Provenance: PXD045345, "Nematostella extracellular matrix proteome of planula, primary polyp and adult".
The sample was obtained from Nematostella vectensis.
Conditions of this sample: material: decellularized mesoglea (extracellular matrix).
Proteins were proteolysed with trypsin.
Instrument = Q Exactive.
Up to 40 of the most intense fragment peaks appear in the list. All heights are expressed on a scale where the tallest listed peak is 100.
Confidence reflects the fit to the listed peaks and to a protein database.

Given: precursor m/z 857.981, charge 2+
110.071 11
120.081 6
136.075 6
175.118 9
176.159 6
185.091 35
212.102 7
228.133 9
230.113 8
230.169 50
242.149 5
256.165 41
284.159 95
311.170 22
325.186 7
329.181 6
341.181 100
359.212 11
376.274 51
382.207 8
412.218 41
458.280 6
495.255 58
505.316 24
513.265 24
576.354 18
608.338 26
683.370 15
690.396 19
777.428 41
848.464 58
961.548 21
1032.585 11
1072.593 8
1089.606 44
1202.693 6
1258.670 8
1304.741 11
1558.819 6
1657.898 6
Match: (+42.01)-AAVGATIGAIASNAEK(+229.16) (confident, 99%)
Modified residues: acetylation on the N-terminus and a TMT 6/10/11-plex tag on K16
Chemical formula: C71[13C]4H128N19[15N]O25
Theoretical neutral mass: 1713.9464 Da
Share of listed intensity explained: 86%
Bonds covered: 14 of 15
Protein match: Uncharacterized protein (NEMVEDRAFT_v1g242539, A7S387)
Residues: 2-17
Measured neutral mass: 1713.947 Da
Annotation:
185.09,b(2)
212.10,int GAT-H2O
228.13,int AVG
230.11,int GAT
230.17,cleaved tag
242.15,int IGA
256.17,a(3)
284.16,b(3)
329.18,int VGAT
341.18,b(4)
376.27,y(1)
412.22,b(5)
495.26,b(6)-H2O
505.32,y(2)
513.27,b(6)
576.35,y(3)
608.34,b(7)-H2O
683.37,b(8)
690.40,y(4)
777.43,y(5)
848.46,y(6)
961.55,y(7)
1032.59,y(8)
1089.61,y(9)
1202.69,y(10)